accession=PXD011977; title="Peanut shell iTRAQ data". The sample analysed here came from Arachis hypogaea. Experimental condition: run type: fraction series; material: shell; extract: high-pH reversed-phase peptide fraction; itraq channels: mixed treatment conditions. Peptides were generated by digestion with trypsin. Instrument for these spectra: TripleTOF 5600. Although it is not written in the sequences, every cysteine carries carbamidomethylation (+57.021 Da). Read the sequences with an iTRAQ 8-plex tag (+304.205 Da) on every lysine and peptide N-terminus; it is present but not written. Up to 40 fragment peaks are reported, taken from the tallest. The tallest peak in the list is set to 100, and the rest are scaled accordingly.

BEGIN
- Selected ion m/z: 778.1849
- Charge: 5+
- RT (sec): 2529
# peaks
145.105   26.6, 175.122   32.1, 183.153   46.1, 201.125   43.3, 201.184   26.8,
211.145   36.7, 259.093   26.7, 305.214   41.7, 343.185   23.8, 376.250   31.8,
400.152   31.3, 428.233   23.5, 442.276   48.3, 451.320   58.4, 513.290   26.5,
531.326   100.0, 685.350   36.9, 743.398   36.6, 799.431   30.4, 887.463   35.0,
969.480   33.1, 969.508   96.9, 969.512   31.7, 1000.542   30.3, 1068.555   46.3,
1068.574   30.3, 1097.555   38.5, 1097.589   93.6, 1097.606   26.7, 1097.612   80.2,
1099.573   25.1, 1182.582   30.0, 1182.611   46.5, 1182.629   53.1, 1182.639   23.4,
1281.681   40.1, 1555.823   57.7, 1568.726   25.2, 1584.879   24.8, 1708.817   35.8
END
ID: HAGDLGNVNVGDDGTVSFSISDSQIPLSGPN[Deamidated]SIVGR, 0.90
Theoretical neutral mass: 3885.9288 Da
Explained intensity: 49%
Bond coverage: 12 of 35
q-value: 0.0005
Order not shown by the fragments: A2-D4, L5-G6, G11-I25, S28-G29, P30-N31, S32-R36
Ion assignments: 201.125 int TV, 211.145 int IP, 305.214 intact tag, 343.185 b(4) 2+, 428.233 b(6) 2+, 442.276 b(1), 531.326 y(5), 685.350 b(4), 743.398 y(7), 887.463 y(9), 969.508 b(7), 1000.542 y(10), 1068.574 b(8), 1097.589 y(11), 1182.611 b(9), 1281.681 b(10), 1708.817 b(15)-H2O